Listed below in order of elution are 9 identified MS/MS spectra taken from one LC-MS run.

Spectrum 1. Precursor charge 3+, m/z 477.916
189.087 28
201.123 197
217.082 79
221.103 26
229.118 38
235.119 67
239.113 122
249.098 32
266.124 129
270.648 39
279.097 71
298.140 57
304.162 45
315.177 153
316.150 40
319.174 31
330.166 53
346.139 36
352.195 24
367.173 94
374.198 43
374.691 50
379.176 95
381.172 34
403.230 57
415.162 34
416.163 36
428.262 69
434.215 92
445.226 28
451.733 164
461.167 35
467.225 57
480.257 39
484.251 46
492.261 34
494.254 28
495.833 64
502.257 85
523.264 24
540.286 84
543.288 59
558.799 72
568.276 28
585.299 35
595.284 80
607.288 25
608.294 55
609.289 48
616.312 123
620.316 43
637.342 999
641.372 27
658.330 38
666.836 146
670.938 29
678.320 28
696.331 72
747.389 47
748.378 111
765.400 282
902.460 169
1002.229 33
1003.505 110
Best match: VTDLTHQPHVER (0.99)
Monoisotopic mass: 1430.7266 Da
Intensity explained: 72%
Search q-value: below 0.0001
Peaks accounted for:
189.087 28 internal TD-CO
201.123 197 b2
217.082 79 internal TD
221.103 26 internal TH-H2O
229.118 38 internal DL
235.119 67 internal PH
239.113 122 internal TH
249.098 32 ?
266.124 129 internal HQ
270.648 39 y4++
279.097 71 ?
298.140 57 b3-H2O
304.162 45 y2
315.177 153 ?
316.150 40 b3
319.174 31 y5++
330.166 53 internal TDL
346.139 36 ?
352.195 24 internal LTH
367.173 94 internal THQ
374.198 43 y6-H2O++
374.691 50 y6-NH3++
379.176 95 ?
381.172 34 ?
403.230 57 y3
415.162 34 ?
416.163 36 ?
428.262 69 ?
434.215 92 ?
445.226 28 ?
451.733 164 y7++
461.167 35 ?
467.225 57 internal DLTH
480.257 39 internal LTHQ
484.251 46 ?
492.261 34 ?
494.254 28 ?
495.833 64 ?
502.257 85 y8++
523.264 24 y4-NH3
540.286 84 y4
543.288 59 ?
558.799 72 y9++
568.276 28 ?
585.299 35 ?
595.284 80 ?
607.288 25 ?
608.294 55 ?
609.289 48 ?
616.312 123 y10++
620.316 43 y5-NH3
637.342 999 y5
641.372 27 ?
658.330 38 ?
666.836 146 y11++
670.938 29 ?
678.320 28 ?
696.331 72 ?
747.389 47 y6-H2O
748.378 111 y6-NH3
765.400 282 y6
902.460 169 y7
1002.229 33 ?
1003.505 110 y8

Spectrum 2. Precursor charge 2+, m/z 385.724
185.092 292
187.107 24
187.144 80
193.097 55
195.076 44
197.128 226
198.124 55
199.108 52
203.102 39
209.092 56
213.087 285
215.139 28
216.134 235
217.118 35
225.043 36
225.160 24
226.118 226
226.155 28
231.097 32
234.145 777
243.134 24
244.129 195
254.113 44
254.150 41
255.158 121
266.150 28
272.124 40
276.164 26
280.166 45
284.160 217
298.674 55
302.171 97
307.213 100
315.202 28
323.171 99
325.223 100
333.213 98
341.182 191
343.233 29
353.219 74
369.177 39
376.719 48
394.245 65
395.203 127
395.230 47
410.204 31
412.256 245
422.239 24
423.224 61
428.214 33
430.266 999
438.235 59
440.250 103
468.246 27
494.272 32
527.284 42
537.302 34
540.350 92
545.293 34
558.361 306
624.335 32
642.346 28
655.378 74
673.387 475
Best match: [+42.0106]-IAAAAPSK (0.90)
Monoisotopic mass: 769.4334 Da
Intensity explained: 22%
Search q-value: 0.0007
Peaks accounted for:
185.092 292 ?
187.107 24 ?
187.144 80 ?
193.097 55 ?
195.076 44 ?
197.128 226 ?
198.124 55 ?
199.108 52 ?
203.102 39 ?
209.092 56 ?
213.087 285 ?
215.139 28 ?
216.134 235 y2-H2O
217.118 35 y2-NH3
225.043 36 ?
225.160 24 ?
226.118 226 ?
226.155 28 ?
231.097 32 ?
234.145 777 y2
243.134 24 ?
244.129 195 ?
254.113 44 ?
254.150 41 ?
255.158 121 ?
266.150 28 ?
272.124 40 ?
276.164 26 ?
280.166 45 b3-H2O
284.160 217 ?
298.674 55 ?
302.171 97 ?
307.213 100 ?
315.202 28 ?
323.171 99 ?
325.223 100 ?
333.213 98 ?
341.182 191 ?
343.233 29 ?
353.219 74 ?
369.177 39 ?
376.719 48 parent-H2O++
394.245 65 ?
395.203 127 ?
395.230 47 ?
410.204 31 ?
412.256 245 a5
422.239 24 b5-H2O
423.224 61 ?
428.214 33 ?
430.266 999 ?
438.235 59 ?
440.250 103 b5
468.246 27 ?
494.272 32 ?
527.284 42 y6-NH3
537.302 34 b6
540.350 92 ?
545.293 34 ?
558.361 306 ?
624.335 32 b7
642.346 28 ?
655.378 74 ?
673.387 475 ?

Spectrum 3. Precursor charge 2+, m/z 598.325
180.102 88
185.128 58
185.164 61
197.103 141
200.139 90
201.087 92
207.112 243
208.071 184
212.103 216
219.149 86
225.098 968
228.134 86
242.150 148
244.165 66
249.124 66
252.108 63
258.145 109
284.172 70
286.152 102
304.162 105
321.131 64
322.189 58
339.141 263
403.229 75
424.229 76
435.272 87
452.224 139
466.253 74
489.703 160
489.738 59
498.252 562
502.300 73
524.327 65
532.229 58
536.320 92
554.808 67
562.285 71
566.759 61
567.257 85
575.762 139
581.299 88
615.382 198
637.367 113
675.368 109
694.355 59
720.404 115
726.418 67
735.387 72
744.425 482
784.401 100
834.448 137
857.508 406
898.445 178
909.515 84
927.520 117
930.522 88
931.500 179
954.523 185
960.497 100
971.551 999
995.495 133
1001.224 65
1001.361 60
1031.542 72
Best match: SHNIELVIDR (0.99)
Monoisotopic mass: 1194.6357 Da
Intensity explained: 47%
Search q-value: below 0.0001
Peaks accounted for:
180.102 88 ?
185.128 58 ?
185.164 61 ?
197.103 141 a2
200.139 90 internal NI-CO
201.087 92 ?
207.112 243 ?
208.071 184 ?
212.103 216 ?
219.149 86 ?
225.098 968 b2
228.134 86 internal NI
242.150 148 ?
244.165 66 ?
249.124 66 ?
252.108 63 internal HN
258.145 109 ?
284.172 70 ?
286.152 102 ?
304.162 105 ?
321.131 64 b3-H2O
322.189 58 ?
339.141 263 b3
403.229 75 y3
424.229 76 a4
435.272 87 ?
452.224 139 b4
466.253 74 ?
489.703 160 ?
489.738 59 ?
498.252 562 ?
502.300 73 y4
524.327 65 ?
532.229 58 ?
536.320 92 ?
554.808 67 y9++
562.285 71 ?
566.759 61 ?
567.257 85 ?
575.762 139 ?
581.299 88 ?
615.382 198 y5
637.367 113 ?
675.368 109 ?
694.355 59 b6
720.404 115 ?
726.418 67 y6-H2O
735.387 72 ?
744.425 482 y6
784.401 100 ?
834.448 137 ?
857.508 406 y7
898.445 178 ?
909.515 84 ?
927.520 117 ?
930.522 88 ?
931.500 179 ?
954.523 185 y8-NH3
960.497 100 ?
971.551 999 y8
995.495 133 ?
1001.224 65 ?
1001.361 60 ?
1031.542 72 ?

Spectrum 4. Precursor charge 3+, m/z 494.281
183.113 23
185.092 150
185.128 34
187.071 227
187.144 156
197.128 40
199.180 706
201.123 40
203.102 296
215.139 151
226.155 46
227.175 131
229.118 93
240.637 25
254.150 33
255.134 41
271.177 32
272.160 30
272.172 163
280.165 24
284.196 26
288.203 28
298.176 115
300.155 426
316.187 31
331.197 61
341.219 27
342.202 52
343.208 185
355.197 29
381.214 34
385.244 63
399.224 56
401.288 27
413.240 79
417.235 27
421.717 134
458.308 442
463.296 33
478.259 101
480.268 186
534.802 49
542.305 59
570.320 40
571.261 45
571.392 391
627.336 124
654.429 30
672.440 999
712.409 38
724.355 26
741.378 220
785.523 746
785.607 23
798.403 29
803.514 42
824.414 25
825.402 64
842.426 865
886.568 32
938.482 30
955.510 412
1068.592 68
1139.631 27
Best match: IIDALITNFHAPR (0.99)
Monoisotopic mass: 1479.8198 Da
Intensity explained: 55%
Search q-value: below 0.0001
Peaks accounted for:
183.113 23 ?
185.092 150 ?
185.128 34 internal AL
187.071 227 internal DA
187.144 156 internal IT-CO
197.128 40 internal IT-H2O
199.180 706 a2
201.123 40 internal ID-CO
203.102 296 ?
215.139 151 internal IT
226.155 46 ?
227.175 131 b2
229.118 93 internal ID
240.637 25 y4++
254.150 33 ?
255.134 41 ?
271.177 32 ?
272.160 30 ?
272.172 163 y2
280.165 24 ?
284.196 26 ?
288.203 28 ?
298.176 115 ?
300.155 426 internal IDA
316.187 31 ?
331.197 61 ?
341.219 27 ?
342.202 52 b3
343.208 185 y3
355.197 29 ?
381.214 34 ?
385.244 63 a4
399.224 56 ?
401.288 27 ?
413.240 79 b4
417.235 27 ?
421.717 134 y7++
458.308 442 ?
463.296 33 ?
478.259 101 y8++
480.268 186 y4
534.802 49 y9++
542.305 59 ?
570.320 40 y10++
571.261 45 ?
571.392 391 ?
627.336 124 y5
654.429 30 ?
672.440 999 ?
712.409 38 ?
724.355 26 y6-NH3
741.378 220 y6
785.523 746 ?
785.607 23 ?
798.403 29 ?
803.514 42 ?
824.414 25 y7-H2O
825.402 64 y7-NH3
842.426 865 y7
886.568 32 ?
938.482 30 y8-NH3
955.510 412 y8
1068.592 68 y9
1139.631 27 y10
Probable second peptide in the scan: TTITLGLLR/2 at m/z 494.31, with b2 203.10, y2 288.20, b3 316.19, y3 401.29, b4 417.24, y4 458.31, y5 571.39, y6 672.44, y7 785.52, y8 886.57

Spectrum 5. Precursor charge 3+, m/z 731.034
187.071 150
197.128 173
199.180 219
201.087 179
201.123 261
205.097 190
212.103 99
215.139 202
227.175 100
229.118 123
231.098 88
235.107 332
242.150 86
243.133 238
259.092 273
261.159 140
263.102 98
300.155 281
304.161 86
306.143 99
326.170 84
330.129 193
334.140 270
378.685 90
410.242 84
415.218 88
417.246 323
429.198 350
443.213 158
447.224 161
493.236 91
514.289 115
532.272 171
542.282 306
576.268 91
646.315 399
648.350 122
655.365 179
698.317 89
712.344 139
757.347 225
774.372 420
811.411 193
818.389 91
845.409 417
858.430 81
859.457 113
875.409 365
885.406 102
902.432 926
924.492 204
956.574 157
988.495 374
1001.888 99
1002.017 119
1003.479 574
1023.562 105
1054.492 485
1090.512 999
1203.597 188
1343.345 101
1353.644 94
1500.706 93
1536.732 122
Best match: VAEEIIFGEISTGAQNDLER (0.98)
Monoisotopic mass: 2190.0804 Da
Intensity explained: 72%
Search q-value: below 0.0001
Peaks accounted for:
187.071 150 internal GE
197.128 173 ?
199.180 219 internal II-CO
201.087 179 internal AE
201.123 261 internal IS
205.097 190 internal FG
212.103 99 ?
215.139 202 internal EI-CO
227.175 100 internal II
229.118 123 internal DL
231.098 88 internal EE-CO
235.107 332 ?
242.150 86 ?
243.133 238 internal EI
259.092 273 internal EE
261.159 140 internal IF
263.102 98 ?
300.155 281 b3
304.161 86 y2
306.143 99 ?
326.170 84 ?
330.129 193 internal AEE
334.140 270 internal FGE
378.685 90 y6-H2O++
410.242 84 ?
415.218 88 ?
417.246 323 y3
429.198 350 b4
443.213 158 internal AEEI
447.224 161 internal IFGE
493.236 91 y9-H2O++
514.289 115 a5
532.272 171 y4
542.282 306 b5
576.268 91 ?
646.315 399 y5
648.350 122 ?
655.365 179 b6
698.317 89 ?
712.344 139 ?
757.347 225 y6-NH3
774.372 420 y6
811.411 193 ?
818.389 91 ?
845.409 417 y7
858.430 81 ?
859.457 113 b8
875.409 365 ?
885.406 102 y8-NH3
902.432 926 y8
924.492 204 ?
956.574 157 ?
988.495 374 b9
1001.888 99 ?
1002.017 119 ?
1003.479 574 y9
1023.562 105 ?
1054.492 485 ?
1090.512 999 y10
1203.597 188 y11
1343.345 101 ?
1353.644 94 ?
1500.706 93 ?
1536.732 122 y14

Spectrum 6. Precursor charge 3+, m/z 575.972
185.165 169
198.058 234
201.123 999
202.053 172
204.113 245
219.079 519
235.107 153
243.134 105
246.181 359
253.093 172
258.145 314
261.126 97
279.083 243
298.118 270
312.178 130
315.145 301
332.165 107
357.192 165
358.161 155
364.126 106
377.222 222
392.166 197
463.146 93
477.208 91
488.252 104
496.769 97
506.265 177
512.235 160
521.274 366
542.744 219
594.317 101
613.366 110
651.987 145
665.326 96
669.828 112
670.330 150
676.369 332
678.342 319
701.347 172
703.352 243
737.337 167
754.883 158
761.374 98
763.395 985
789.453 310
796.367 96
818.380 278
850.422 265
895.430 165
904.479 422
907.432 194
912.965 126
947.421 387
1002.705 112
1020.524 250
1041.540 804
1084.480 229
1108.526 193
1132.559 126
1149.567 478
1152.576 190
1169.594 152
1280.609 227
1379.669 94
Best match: SLGLWQHDLGIEMVK (0.99)
Monoisotopic mass: 1724.8920 Da
Intensity explained: 48%
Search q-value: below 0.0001
Peaks accounted for:
185.165 169 ?
198.058 234 ?
201.123 999 b2
202.053 172 ?
204.113 245 ?
219.079 519 ?
235.107 153 ?
243.134 105 internal IE
246.181 359 y2
253.093 172 internal HD
258.145 314 b3
261.126 97 ?
279.083 243 ?
298.118 270 ?
312.178 130 ?
315.145 301 internal WQ
332.165 107 ?
357.192 165 internal GLW
358.161 155 ?
364.126 106 ?
377.222 222 y3
392.166 197 ?
463.146 93 ?
477.208 91 ?
488.252 104 y4-H2O
496.769 97 ?
506.265 177 y4
512.235 160 ?
521.274 366 y9++
542.744 219 ?
594.317 101 ?
613.366 110 ?
651.987 145 ?
665.326 96 ?
669.828 112 y11-NH3++
670.330 150 y11-NH3++ isotope
676.369 332 y6
678.342 319 y11++
701.347 172 ?
703.352 243 ?
737.337 167 ?
754.883 158 y13-NH3++
761.374 98 ?
763.395 985 y13++
789.453 310 y7
796.367 96 ?
818.380 278 ?
850.422 265 ?
895.430 165 ?
904.479 422 y8
907.432 194 ?
912.965 126 ?
947.421 387 ?
1002.705 112 ?
1020.524 250 ?
1041.540 804 y9
1084.480 229 ?
1108.526 193 ?
1132.559 126 ?
1149.567 478 ?
1152.576 190 y10-NH3
1169.594 152 y10
1280.609 227 ?
1379.669 94 ?

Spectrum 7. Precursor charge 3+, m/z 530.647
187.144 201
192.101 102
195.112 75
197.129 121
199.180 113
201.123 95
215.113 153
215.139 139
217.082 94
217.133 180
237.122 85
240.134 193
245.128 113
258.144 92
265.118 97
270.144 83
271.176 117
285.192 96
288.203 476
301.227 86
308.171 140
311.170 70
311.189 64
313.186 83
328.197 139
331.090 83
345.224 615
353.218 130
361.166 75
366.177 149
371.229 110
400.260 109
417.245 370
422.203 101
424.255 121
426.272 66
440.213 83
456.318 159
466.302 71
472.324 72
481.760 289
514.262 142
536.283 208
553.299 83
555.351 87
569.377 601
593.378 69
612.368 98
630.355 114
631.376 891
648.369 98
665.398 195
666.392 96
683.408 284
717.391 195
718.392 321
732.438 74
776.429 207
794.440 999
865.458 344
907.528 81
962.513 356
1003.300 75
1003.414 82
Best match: EKIIQALYTLELR (0.99)
Monoisotopic mass: 1588.9188 Da
Intensity explained: 39%
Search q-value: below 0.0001
Peaks accounted for:
187.144 201 ?
192.101 102 ?
195.112 75 ?
197.129 121 ?
199.180 113 ?
201.123 95 ?
215.113 153 ?
215.139 139 ?
217.082 94 ?
217.133 180 ?
237.122 85 ?
240.134 193 b2-H2O
245.128 113 ?
258.144 92 b2
265.118 97 ?
270.144 83 ?
271.176 117 y2-NH3
285.192 96 ?
288.203 476 y2
301.227 86 ?
308.171 140 ?
311.170 70 ?
311.189 64 ?
313.186 83 internal IQA
328.197 139 ?
331.090 83 ?
345.224 615 ?
353.218 130 b3-H2O
361.166 75 ?
366.177 149 ?
371.229 110 b3
400.260 109 ?
417.245 370 y3
422.203 101 ?
424.255 121 ?
426.272 66 internal IIQA
440.213 83 ?
456.318 159 ?
466.302 71 b4-H2O
472.324 72 ?
481.760 289 ?
514.262 142 ?
536.283 208 ?
553.299 83 ?
555.351 87 ?
569.377 601 ?
593.378 69 ?
612.368 98 b5
630.355 114 ?
631.376 891 y5
648.369 98 ?
665.398 195 b6-H2O
666.392 96 ?
683.408 284 b6
717.391 195 ?
718.392 321 ?
732.438 74 ?
776.429 207 y6-H2O
794.440 999 y6
865.458 344 ?
907.528 81 y7
962.513 356 ?
1003.300 75 ?
1003.414 82 ?

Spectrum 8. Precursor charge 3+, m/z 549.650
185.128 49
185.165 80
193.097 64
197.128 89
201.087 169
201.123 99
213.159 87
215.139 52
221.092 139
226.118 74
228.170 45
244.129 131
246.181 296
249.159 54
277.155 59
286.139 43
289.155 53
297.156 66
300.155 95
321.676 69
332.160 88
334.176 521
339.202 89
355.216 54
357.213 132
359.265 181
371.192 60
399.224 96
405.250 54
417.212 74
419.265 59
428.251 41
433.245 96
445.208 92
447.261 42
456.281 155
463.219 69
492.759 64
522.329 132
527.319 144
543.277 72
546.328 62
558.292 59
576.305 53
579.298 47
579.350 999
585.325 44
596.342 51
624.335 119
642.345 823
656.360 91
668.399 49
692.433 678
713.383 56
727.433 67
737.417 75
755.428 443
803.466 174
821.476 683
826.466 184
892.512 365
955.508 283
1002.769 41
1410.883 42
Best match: DKIVADLAELGYLVK (0.99)
Monoisotopic mass: 1645.9291 Da
Intensity explained: 84%
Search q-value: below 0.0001
Peaks accounted for:
185.128 49 internal LA
185.165 80 internal IV-CO
193.097 64 internal GY-CO
197.128 89 ?
201.087 169 internal AE
201.123 99 ?
213.159 87 internal IV
215.139 52 ?
221.092 139 internal GY
226.118 74 b2-H2O
228.170 45 y2-H2O
244.129 131 b2
246.181 296 y2
249.159 54 internal YL-CO
277.155 59 internal YL
286.139 43 internal VAD
289.155 53 ?
297.156 66 ?
300.155 95 internal ADL
321.676 69 b6++
332.160 88 ?
334.176 521 internal LGY
339.202 89 b3-H2O
355.216 54 ?
357.213 132 b3
359.265 181 y3
371.192 60 internal ADLA
399.224 96 internal IVAD
405.250 54 ?
417.212 74 ?
419.265 59 ?
428.251 41 ?
433.245 96 internal GYLV
445.208 92 ?
447.261 42 internal LGYL
456.281 155 b4
463.219 69 internal ELGY
492.759 64 ?
522.329 132 y4
527.319 144 b5
543.277 72 ?
546.328 62 ?
558.292 59 ?
576.305 53 ?
579.298 47 ?
579.350 999 y5
585.325 44 ?
596.342 51 ?
624.335 119 b6-H2O
642.345 823 b6
656.360 91 ?
668.399 49 ?
692.433 678 y6
713.383 56 ?
727.433 67 a7
737.417 75 b7-H2O
755.428 443 b7
803.466 174 y7-H2O
821.476 683 y7
826.466 184 b8
892.512 365 y8
955.508 283 b9
1002.769 41 ?
1410.883 42 ?

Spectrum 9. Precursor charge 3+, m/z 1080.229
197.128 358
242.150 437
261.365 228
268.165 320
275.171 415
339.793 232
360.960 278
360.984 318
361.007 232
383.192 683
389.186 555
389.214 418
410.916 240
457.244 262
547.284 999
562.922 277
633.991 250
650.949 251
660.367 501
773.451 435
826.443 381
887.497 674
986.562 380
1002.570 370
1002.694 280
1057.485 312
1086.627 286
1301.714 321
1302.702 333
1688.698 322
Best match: AGIM[+15.9949]PGGLITAINGSPVADWSEVVNIISANAGK (0.90)
Monoisotopic mass: 3237.6704 Da
Intensity explained: 61%
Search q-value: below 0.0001
Peaks accounted for:
197.128 358 internal PV
242.150 437 b3
261.365 228 ?
268.165 320 internal PVA
275.171 415 y3
339.793 232 ?
360.960 278 ?
360.984 318 ?
361.007 232 ?
383.192 683 internal PVAD
389.186 555 b4
389.214 418 y4
410.916 240 ?
457.244 262 ?
547.284 999 y6
562.922 277 ?
633.991 250 ?
650.949 251 ?
660.367 501 y7
773.451 435 y8
826.443 381 b9
887.497 674 y9
986.562 380 y10
1002.570 370 ?
1002.694 280 ?
1057.485 312 ?
1086.627 286 ?
1301.714 321 y13
1302.702 333 ?
1688.698 322 ?

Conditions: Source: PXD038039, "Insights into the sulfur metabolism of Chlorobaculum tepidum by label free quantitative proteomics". Organism: Chlorobaculum tepidum TLS. The sample: material: whole cell lysate; time: 20 hours post incubation. Digestion: trypsin. Precursor fragmentation: HCD.